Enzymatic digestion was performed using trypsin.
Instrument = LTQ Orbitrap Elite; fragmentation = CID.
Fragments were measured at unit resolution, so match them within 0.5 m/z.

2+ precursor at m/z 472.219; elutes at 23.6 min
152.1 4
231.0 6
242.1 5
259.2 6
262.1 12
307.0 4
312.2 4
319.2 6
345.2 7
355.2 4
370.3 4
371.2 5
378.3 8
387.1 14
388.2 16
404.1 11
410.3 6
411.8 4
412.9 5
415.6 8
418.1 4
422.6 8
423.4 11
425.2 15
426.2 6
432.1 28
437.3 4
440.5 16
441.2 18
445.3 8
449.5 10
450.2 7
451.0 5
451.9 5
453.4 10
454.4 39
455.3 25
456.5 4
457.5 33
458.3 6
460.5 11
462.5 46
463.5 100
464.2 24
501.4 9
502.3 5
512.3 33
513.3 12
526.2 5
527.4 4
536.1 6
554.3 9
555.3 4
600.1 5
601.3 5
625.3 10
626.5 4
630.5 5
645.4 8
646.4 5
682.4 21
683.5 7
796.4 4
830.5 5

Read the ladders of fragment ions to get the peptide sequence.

Charge 2+ and m/z 472.219 put the neutral mass of the precursor at 942.423 Da.

y series, C-terminal end first, starting from the mass of water plus a proton (19.018):
y 425.2: +406.2 = a gap, left open
y 512.3: +87.1 = S
y 625.3: +113.0 = L/I
y 682.4: +57.1 = G
y 796.4: +114.0 = N
Remainder from the last y ion to MH+: 147.0 = tentatively F, or M(+15.99)

b series, read from the N-terminus, starting from a proton (1.007):
b 319.2: +318.2 = a gap, left open
b 432.1: +112.9 = L/I

From these steps alone: (147.0 Da)NGLS(406.2 Da). Read L as L or I.

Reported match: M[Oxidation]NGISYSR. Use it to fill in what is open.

147.0: M[Oxidation], 147.035 by calculation
406.2: YSR, 406.196 by calculation
Calculated mass 942.423 Da; observed 942.423 Da.

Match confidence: secure
Fragment matches: 262.1 b2 or y2 | 319.2 b3 | 425.2 y3 | 426.2 y3 iso1 | 432.1 b4 | 463.5 precursor-H2O^2 | 512.3 y4 | 513.3 y4 iso1 | 625.3 y5 | 626.5 y5 iso1 | 682.4 y6 | 683.5 y6 iso1 | 796.4 y7